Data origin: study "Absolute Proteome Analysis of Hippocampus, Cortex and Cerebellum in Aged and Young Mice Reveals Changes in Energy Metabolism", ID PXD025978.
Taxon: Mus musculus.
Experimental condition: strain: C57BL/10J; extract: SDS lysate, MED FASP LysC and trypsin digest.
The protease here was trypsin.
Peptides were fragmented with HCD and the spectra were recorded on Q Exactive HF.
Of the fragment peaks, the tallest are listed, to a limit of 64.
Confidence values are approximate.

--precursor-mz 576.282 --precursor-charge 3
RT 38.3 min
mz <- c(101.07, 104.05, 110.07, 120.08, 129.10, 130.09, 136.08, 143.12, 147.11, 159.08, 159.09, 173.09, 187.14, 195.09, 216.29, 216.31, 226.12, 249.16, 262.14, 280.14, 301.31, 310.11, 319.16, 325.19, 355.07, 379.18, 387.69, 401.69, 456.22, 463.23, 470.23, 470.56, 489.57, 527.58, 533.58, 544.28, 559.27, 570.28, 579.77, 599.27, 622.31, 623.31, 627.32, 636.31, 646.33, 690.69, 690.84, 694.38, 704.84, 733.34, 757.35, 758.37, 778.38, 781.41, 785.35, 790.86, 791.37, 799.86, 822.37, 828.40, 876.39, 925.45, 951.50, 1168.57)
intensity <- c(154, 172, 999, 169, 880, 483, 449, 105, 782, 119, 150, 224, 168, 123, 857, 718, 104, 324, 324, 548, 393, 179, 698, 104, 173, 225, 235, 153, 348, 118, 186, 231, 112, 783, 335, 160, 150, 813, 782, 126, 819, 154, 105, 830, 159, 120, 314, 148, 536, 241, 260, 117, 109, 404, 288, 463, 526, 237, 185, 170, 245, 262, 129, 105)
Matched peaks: y1 = 147.11 | y2 = 262.14 | y3 = 319.16 | y4 = 456.22 | y7 = 757.35 | y7^2+ = 379.18 | y8 = 828.40 | y9 = 925.45 | y9^2+ = 463.23 | y11 = 1168.57 | b4 = 559.27 | b4^2+ = 280.14 | b6^2+ = 401.69 | b10^2+ = 579.77 | b11^2+ = 636.31 | b12^2+ = 704.84 | b13^2+ = 733.34 | b14^2+ = 790.86 | y1-H2O = 129.10 | y1-NH3 = 130.09 | b5-NH3 = 599.27 | b6-NH3 = 785.35 | p-H2O^3+ = 570.28 | int HG = 195.09 | int HGD = 310.11 | M immonium = 104.05 | H immonium = 110.07 | W immonium = 159.09 | b14^2+ isotope = 791.37
What it could be:
1. MRRDGWPAMGIHGDK - near certain, 99%
PTMs: none
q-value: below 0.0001
Neutral mass: 1725.824 Da
Order not fixed by the main ion series: M1-D4, G5-W6, M9-G10